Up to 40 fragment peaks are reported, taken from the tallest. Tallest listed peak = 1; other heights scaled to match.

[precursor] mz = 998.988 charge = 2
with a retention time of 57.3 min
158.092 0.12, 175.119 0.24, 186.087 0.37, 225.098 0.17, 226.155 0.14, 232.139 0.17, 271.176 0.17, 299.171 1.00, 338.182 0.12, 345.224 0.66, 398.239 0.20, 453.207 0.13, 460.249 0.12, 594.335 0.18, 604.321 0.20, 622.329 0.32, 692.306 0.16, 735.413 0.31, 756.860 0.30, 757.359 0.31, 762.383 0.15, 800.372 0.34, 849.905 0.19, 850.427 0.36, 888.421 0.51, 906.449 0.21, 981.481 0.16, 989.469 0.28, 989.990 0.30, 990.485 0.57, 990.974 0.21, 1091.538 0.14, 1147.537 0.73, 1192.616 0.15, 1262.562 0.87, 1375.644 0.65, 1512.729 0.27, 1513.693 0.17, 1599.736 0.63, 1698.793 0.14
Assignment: NALVSHLDGTTPVCEDIGR, 0.99
Mods: none; Chemical formula: C83H137N25O30S; Theoretical neutral mass: 1995.9684 Da; Bonds covered: 14 of 18; Protein match: Cytochrome b-c1 complex subunit 1, mitochondrial (UQCRC1, P31930); Location: 397-415; Residues the ladder does not order: N1-A2, G9-T10, P12-V13, C14-E15
Peak annotations: b_3 = 299.171, y_12 = 1262.562, y_11 = 1147.537, y_3 = 345.224, y_13 = 1375.644, y_15 = 1599.736, parent-H2O 2+ iso1 = 990.485, y_8 = 888.421, b_2 = 186.087, y_15 2+ = 800.372, b_6 = 622.329, y_14 2+ iso1 = 757.359, b_7 = 735.413, parent-H2O 2+ = 989.990, y_14 2+ = 756.860, y_9 = 989.469, y_1 = 175.119, y_17 2+ = 906.449, b_6-H2O = 604.321, b_4 = 398.239, y_16 2+ = 849.905, a_6 = 594.335, a_3 = 271.176, y_2 = 232.139, int. SH = 225.098, y_6 = 692.306, y_16 = 1698.793, b_11-H2O = 1091.538, int. SHLD = 453.207, y_4 = 460.249, a_2 = 158.092, int. SHL = 338.182

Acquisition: This one is from Homo sapiens. Recorded for this sample: strain: HEK293; material: cell lysate; extract: GFP-Trap affinity pull-down. The digest was prepared with trypsin. Instrument: Q Exactive HF-X, HCD.